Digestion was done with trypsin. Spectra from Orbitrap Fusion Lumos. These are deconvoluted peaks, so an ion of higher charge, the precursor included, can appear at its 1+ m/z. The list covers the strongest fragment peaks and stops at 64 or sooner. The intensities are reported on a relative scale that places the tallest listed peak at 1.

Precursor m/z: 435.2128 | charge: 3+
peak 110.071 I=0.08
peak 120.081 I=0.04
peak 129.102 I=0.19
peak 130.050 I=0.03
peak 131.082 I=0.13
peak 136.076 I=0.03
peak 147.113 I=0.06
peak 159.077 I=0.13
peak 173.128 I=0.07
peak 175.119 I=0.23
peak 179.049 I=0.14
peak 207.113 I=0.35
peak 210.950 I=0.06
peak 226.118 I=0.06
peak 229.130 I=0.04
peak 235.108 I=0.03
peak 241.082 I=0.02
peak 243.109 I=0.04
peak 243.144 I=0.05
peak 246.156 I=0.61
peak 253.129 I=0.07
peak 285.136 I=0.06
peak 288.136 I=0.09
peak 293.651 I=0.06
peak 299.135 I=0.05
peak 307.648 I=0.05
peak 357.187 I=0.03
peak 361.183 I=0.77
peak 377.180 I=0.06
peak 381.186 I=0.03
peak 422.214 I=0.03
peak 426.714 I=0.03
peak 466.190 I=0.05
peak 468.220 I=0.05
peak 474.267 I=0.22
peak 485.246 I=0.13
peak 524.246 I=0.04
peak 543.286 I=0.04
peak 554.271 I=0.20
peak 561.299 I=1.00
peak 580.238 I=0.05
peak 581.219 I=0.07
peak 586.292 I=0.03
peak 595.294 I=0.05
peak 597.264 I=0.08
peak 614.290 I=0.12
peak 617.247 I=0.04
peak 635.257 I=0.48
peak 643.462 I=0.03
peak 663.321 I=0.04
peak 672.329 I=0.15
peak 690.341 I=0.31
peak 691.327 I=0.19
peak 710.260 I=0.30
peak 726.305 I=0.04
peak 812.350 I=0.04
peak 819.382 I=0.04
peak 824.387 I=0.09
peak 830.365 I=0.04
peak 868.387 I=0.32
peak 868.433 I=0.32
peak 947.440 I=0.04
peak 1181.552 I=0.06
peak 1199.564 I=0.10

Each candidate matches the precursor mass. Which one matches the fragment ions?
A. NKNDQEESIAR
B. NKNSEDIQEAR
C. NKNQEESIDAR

Select C (NKNQEESIDAR).

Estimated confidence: 0.99
Fragment matches: 561.299 is y5, 361.183 is y3, 246.156 is y2, 690.341 is y6, 175.119 is y1, 474.267 is y4, 672.329 is y6-H2O, 485.246 is b4, 614.290 is b5, 597.264 is b5-NH3, 226.118 is b2-NH3, 595.294 is y10++, 468.220 is b4-NH3, 243.144 is b2, 307.648 is b5++, 299.135 is b5-NH3++, 726.305 is b6-NH3, 229.130 is y2-NH3, 819.382 is y7, 543.286 is y5-H2O, 812.350 is b7-H2O, 947.440 is y8, 243.109 is int. NQ, 830.365 is b7, 586.292 is y10-H2O++, 357.187 is b3